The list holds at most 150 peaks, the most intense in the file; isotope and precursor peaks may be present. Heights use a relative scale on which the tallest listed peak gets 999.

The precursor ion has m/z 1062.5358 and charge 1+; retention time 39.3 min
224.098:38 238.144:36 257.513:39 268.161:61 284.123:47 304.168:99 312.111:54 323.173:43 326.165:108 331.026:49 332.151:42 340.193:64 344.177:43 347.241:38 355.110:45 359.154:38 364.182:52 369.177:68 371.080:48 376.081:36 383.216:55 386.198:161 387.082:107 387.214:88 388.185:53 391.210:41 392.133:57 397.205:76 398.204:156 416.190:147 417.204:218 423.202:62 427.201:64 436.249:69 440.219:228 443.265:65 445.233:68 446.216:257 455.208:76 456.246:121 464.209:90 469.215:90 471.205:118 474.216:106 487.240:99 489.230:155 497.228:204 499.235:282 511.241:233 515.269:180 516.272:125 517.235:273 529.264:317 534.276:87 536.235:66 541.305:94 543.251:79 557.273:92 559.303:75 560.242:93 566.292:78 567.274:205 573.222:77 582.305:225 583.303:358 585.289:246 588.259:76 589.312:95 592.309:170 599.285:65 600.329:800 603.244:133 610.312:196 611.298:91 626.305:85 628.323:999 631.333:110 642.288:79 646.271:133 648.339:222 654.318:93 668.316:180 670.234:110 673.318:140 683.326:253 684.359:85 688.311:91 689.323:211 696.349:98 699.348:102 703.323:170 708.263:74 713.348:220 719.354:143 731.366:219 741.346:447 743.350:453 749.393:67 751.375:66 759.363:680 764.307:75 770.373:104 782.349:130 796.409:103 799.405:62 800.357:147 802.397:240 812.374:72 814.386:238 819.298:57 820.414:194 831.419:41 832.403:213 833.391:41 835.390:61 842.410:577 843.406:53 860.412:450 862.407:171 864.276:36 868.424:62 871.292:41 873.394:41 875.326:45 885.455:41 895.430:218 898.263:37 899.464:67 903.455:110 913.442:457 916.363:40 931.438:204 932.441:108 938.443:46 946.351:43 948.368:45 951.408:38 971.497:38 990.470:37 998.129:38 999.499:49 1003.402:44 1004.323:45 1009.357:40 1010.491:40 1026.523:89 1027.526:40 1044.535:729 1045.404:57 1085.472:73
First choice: LETAGGVMTAL, probability 0.99
PTMs: none
Intensity explained: 38%
Bond coverage: 8 of 10
Neutral mass: 1061.529 Da
Marked peaks:
534.276 y5
648.339 y7
719.354 y8
820.414 y9
344.177 b3
529.264 b6
628.323 b7
759.363 b8
860.412 b9
931.438 b10
802.397 y9-H2O
511.241 b6-H2O
610.312 b7-H2O
741.346 b8-H2O
842.410 b9-H2O
913.442 b10-H2O
600.329 a7
731.366 a8
832.403 a9
903.455 a10
1044.535 prec-H2O
359.154 ETAG internal
843.406 b9-H2O+i
932.441 b10+i

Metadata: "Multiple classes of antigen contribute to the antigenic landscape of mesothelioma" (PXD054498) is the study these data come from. Sample organism: Homo sapiens. Sample details: material: pleural effusion cells; clinical group: epithelioid malignant pleural mesothelioma; extract: HLA class I peptides (W6/32 immunoprecipitation). Which protease was used? None; the peptides were measured undigested. MS instrument: Bruker Daltonics timsTOF series.